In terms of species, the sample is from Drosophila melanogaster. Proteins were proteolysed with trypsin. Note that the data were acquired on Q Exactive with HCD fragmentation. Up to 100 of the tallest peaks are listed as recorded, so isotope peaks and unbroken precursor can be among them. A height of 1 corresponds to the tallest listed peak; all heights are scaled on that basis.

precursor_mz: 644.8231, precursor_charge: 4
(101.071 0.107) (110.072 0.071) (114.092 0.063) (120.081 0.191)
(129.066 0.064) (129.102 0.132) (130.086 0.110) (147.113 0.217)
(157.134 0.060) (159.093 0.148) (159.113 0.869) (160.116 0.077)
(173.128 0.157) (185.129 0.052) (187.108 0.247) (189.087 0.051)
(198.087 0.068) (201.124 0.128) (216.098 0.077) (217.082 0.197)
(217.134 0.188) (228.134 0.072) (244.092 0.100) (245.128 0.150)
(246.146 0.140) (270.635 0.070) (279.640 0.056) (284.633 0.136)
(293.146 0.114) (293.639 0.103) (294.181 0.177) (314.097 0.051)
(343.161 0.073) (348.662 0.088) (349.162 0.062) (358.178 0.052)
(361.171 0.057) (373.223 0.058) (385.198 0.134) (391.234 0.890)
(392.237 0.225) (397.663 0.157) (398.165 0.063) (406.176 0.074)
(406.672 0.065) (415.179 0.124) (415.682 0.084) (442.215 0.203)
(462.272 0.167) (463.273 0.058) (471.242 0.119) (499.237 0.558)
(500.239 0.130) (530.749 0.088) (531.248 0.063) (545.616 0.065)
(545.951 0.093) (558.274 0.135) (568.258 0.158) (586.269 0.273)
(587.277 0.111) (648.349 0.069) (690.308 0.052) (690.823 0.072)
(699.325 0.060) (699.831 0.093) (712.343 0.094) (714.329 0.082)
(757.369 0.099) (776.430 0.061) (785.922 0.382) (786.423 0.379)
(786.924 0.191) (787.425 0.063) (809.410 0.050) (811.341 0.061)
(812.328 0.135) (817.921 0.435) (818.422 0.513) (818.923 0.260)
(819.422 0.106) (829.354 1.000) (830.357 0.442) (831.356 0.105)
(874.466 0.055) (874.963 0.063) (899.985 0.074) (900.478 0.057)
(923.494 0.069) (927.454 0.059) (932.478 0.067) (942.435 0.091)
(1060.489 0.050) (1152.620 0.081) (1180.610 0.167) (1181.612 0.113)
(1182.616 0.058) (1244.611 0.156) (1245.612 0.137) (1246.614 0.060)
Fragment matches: 147.11 is y1; 294.18 is y2; 391.23 is y3; 462.27 is y4; 776.43 is y7; 923.49 is y8; 817.92 is y14++; 545.62 is y14+++; 874.47 is y15++; 385.20 is b5; 442.22 is b6; 499.24 is b7; 586.27 is b8; 293.64 is b8++; 714.33 is b9; 829.35 is b10; 415.18 is b10++; 942.44 is b11; 129.10 is y1-H2O; 130.09 is y1-NH3; 373.22 is y3-H2O; 785.92 is y14-CH4SO++; 809.41 is y14-NH3++; 568.26 is b8-H2O; 284.63 is b8-H2O++; 348.66 is b9-H2O++; 811.34 is b10-H2O; 812.33 is b10-NH3; 406.18 is b10-H2O++; 406.67 is b10-NH3++; 471.24 is a7; 558.27 is a8; 157.13 is LA-CO internal; 185.13 is LA internal; 198.09 is SQ-H2O internal; 216.10 is SQ internal; 217.13 is PF-CO internal; 228.13 is NL internal; 244.09 is QD internal; 245.13 is PF internal; 358.18 is LPM(+15.99) internal; 712.34 is PM(+15.99)RPVD internal; 101.07 is imm Q; 120.08 is imm F; 349.16 is b9-H2O++ M+1; 392.24 is y3 M+1; 415.68 is b10++ M+1; 463.27 is y4 M+1; 500.24 is b7 M+1; 545.95 is y14+++ M+1; 587.28 is b8 M+1; 786.42 is y14-CH4SO++ M+1; 786.92 is y14-CH4SO++ M+2; 787.43 is y14-CH4SO++ M+3; 818.42 is y14++ M+1; 818.92 is y14++ M+2; 819.42 is y14++ M+3; 830.36 is b10 M+1; 831.36 is b10 M+2; 874.96 is y15++ M+1
Assignment: RGGGGGGSQDLPM(+15.99)RPVDFSNLAPFK (secure, 99%)
Modified residues: oxidation on M13
Chemical formula: C111H174N34O35S
Theoretical neutral mass: 2575.2602 Da
Mass error: +1.2 ppm
Cleavages seen: 13 of 24
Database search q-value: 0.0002
Protein match: ATP-dependent RNA helicase p62 (Rm62, P19109)